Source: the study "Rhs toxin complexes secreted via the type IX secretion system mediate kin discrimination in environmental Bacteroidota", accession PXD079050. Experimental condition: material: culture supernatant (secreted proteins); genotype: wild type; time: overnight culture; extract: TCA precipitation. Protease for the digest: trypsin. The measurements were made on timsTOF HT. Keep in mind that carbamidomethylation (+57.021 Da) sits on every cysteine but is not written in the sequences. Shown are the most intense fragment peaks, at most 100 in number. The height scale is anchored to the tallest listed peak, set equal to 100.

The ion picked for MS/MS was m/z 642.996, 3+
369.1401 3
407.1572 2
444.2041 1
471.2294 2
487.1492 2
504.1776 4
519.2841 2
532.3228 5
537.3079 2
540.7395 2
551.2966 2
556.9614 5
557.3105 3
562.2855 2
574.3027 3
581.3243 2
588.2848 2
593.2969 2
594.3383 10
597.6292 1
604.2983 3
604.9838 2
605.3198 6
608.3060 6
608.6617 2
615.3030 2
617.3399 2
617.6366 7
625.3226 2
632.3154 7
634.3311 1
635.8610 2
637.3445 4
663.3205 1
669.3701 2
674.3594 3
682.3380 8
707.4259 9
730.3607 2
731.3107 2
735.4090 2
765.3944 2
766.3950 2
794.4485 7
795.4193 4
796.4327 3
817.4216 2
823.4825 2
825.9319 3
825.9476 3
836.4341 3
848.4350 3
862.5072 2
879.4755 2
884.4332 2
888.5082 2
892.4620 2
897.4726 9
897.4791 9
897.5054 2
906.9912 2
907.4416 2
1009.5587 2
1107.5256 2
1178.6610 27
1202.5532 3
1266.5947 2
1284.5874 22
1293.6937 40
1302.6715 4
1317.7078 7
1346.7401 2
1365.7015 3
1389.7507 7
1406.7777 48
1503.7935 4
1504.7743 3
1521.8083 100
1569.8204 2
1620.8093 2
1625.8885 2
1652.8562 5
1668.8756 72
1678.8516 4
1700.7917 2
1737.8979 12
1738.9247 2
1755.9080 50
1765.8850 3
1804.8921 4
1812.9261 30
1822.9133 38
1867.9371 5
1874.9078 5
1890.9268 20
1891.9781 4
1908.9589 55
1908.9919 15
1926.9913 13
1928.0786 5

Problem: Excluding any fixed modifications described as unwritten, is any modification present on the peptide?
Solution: None to report.

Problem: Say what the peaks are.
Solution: 594.3383 (y5+), 707.4259 (y6+), 794.4485 (y7+), 532.3228 (y9++), 1178.6610 (y10+), 1293.6937 (y11+), 1406.7777 (y12+), 1521.8083 (y13+), 1668.8756 (y14+), 556.9614 (y14+++), 1755.9080 (y15+), 1812.9261 (y16+), 604.9838 (y16+++), 581.3243 (y10-NH3++), 1389.7507 (y12-NH3+), 1503.7935 (y13-H2O+), 1504.7743 (y13-NH3+), 825.9319 (y14-H2O++), 1737.8979 (y15-H2O+), 504.1776 (b5-NH3+), 1202.5532 (b11-H2O+), 407.1572 (internal-GSFD)

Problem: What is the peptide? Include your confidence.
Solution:
- NGSFDIDDRISLGSKFR [99%]